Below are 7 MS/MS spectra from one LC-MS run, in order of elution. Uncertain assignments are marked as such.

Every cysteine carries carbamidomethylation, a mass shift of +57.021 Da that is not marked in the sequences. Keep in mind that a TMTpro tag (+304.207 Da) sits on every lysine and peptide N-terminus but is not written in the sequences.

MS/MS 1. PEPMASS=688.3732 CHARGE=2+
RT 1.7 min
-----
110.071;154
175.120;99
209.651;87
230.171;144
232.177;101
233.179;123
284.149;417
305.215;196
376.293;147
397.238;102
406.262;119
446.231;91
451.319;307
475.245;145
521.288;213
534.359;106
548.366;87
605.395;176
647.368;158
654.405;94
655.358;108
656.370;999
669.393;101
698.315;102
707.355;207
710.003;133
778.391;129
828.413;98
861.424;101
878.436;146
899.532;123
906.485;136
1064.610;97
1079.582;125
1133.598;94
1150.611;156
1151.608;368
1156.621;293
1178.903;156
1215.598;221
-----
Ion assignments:
* 656.370 = precursor-CH4SO++
* 451.319 = y1
* 521.288 = b2
* 707.355 = b4
* 305.215 = cleaved tag
* 605.395 = y3-CH4SO
* 906.485 = y6-CH4SO
* 778.391 = b5
* 406.262 = b1
* 534.359 = y2-CH4SO
* 861.424 = b6-CH4SO
* 669.393 = y3
Peptide: TDADAM(+15.99)K
Estimated confidence: almost certain
Other contenders: none found
Precursor error: +0.6 ppm
Species: Homo sapiens
Precursor neutral mass: 1374.732 Da
Peptide ends: one end was not made by the enzyme

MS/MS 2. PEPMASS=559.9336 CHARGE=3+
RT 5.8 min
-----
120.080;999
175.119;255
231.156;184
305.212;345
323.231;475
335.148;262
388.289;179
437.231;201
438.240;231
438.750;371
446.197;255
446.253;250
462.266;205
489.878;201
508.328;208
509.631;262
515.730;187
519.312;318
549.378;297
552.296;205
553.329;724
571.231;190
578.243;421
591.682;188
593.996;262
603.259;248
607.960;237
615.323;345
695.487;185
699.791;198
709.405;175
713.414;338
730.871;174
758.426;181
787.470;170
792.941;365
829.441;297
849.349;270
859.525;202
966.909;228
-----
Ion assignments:
* 120.080 = F immonium
* 553.329 = b2
* 305.212 = cleaved tag
* 829.441 = b4
* 849.349 = y7
* 335.148 = y2
* 175.119 = y1
Peptide: FTFQ(+0.98)EAANECR
Estimated confidence: highly likely
Other contenders: none found
Precursor error: +0.0 ppm
Species: Homo sapiens
Precursor neutral mass: 1676.779 Da

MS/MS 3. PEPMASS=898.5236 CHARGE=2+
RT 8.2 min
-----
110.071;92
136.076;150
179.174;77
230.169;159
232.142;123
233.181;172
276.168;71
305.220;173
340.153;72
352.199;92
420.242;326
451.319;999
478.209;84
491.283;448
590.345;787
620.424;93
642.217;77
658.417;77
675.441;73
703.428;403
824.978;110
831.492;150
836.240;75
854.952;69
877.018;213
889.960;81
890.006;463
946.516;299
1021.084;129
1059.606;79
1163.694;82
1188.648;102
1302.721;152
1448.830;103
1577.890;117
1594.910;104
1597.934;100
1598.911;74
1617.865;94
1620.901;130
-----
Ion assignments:
* 451.319 = y1
* 590.345 = b3
* 890.006 = precursor-NH3++
* 491.283 = b2
* 703.428 = b4
* 420.242 = b1
* 946.516 = b6
* 831.492 = b5
* 1188.648 = b8
* 1059.606 = b7
* 675.441 = a4
Peptide: DAVIQDLER(+0.98)K
Estimated confidence: highly likely
Other contenders: none found
Precursor error: -0.6 ppm
Species: Homo sapiens
Precursor neutral mass: 1795.033 Da

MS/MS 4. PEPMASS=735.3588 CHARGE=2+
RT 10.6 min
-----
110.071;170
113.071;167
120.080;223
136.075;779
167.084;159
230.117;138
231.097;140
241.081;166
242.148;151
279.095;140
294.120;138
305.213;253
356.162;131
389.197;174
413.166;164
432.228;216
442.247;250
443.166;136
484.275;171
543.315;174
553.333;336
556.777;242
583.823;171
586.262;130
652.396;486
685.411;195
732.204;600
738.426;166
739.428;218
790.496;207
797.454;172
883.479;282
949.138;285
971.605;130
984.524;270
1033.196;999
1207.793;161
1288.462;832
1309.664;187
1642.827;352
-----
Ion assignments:
* 136.075 = Y immonium
* 652.396 = b3
* 553.333 = b2
* 883.479 = b6
* 305.213 = cleaved tag
* 120.080 = F immonium
* 739.428 = b4
Peptide: TFVSGSEEYF
Estimated confidence: about even
Other contenders: none found
Precursor neutral mass: 1468.703 Da

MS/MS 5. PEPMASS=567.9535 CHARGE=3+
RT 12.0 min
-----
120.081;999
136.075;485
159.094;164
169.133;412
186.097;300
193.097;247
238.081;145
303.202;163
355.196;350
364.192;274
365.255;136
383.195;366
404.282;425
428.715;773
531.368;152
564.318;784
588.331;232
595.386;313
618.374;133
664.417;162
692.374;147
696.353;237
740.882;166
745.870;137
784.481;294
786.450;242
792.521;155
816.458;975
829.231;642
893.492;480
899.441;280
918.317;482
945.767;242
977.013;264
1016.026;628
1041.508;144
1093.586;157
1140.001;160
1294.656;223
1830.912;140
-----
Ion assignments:
* 120.081 = F immonium
* 564.318 = b2
* 136.075 = Y immonium
* 404.282 = b1
* 383.195 = int(PVGE)
* 1294.656 = b9
* 1041.508 = b6
Peptide: VCYEGQPVGEFI
Estimated confidence: about even
Other contenders: none found
Precursor neutral mass: 1700.839 Da

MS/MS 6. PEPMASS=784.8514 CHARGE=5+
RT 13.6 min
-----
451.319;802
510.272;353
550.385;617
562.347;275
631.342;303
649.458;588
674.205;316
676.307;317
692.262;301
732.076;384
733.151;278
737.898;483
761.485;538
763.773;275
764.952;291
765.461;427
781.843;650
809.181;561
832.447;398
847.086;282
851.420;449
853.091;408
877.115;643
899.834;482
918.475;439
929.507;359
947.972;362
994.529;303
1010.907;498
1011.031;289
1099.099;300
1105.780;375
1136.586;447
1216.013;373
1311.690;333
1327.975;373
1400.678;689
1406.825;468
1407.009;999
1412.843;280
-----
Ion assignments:
* 451.319 = y1
* 550.385 = y2
* 649.458 = y3
* 761.485 = b4
* 732.076 = b13+++
Peptide: FPLVEQTFFPNHKPMVTAPHFPVVVK via the M+1 peak
Estimated confidence: about even
Other contenders: none found
Precursor neutral mass: 3919.221 Da (M+1 peak)

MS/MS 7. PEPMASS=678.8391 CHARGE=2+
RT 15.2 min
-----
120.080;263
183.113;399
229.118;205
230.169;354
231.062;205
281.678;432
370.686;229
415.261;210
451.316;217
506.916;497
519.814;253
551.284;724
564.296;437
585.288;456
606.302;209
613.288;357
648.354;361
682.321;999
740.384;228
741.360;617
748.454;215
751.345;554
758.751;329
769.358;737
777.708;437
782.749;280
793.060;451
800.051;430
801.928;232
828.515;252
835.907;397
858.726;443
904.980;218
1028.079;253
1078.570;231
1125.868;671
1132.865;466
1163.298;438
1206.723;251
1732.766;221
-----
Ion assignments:
* 682.321 = b3
* 769.358 = b4
* 551.284 = b2
* 741.360 = a4
* 751.345 = b4-H2O
Peptide: MDMSLDDII
Estimated confidence: less likely
Other contenders: none found
Precursor neutral mass: 1355.664 Da

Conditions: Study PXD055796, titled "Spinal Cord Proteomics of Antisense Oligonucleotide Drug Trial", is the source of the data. Organism: Homo sapiens. Sample conditions: run type: fraction series; material: spinal cord tissue; extract: high-pH reversed-phase peptide fraction; fraction: 60. Cleaved with trypsin. How were the spectra acquired? On Orbitrap Astral, using HCD.